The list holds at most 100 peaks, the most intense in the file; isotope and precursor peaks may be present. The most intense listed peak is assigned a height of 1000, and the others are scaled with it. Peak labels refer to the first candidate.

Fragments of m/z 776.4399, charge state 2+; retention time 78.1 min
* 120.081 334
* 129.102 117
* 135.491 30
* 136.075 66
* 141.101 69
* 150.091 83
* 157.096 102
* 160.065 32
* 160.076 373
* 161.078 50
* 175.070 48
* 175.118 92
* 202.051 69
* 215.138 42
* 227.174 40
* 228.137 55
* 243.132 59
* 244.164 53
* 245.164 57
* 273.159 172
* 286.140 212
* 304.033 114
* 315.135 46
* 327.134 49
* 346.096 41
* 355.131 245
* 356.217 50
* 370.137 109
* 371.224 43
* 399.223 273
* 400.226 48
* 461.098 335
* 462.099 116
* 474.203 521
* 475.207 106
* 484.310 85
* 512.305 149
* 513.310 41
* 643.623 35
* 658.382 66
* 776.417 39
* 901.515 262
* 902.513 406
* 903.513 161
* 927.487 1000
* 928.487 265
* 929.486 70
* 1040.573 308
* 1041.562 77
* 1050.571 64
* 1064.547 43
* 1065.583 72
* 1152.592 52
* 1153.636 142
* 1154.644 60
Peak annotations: y1 +R at 175.118, y6 at 658.382, y9 +PGD at 927.487, y10 +I at 1040.573, y11 +I at 1153.636, b2 +GV at 157.096, b3 +E at 286.140, b4 +L at 399.223, b5 +I at 512.305, a2 at 129.102, a4 at 371.224, a5 at 484.310, internal ELI at 356.217, b4 13C at 400.226, b5 13C at 513.310, y9 13C at 928.487, y9 13C2 at 929.486, y11 13C at 1154.644
Peptide call: GVELIIPGDVVVADR
Certainty: 99%
Formula: C69H118N18O22 | Monoisotopic mass: 1550.8668 Da | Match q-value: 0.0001 | From protein: Phosphoglycerate kinase (PGKII, S8FB50) | Taxon: Toxoplasma gondii | Order not shown by the fragments: G1-V2, P7-D9, V10-D14

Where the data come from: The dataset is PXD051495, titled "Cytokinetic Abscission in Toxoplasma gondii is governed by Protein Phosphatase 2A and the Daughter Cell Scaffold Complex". The sample derives from Toxoplasma gondii. The proteins had been digested by trypsin. MS instrument: Q Exactive HF.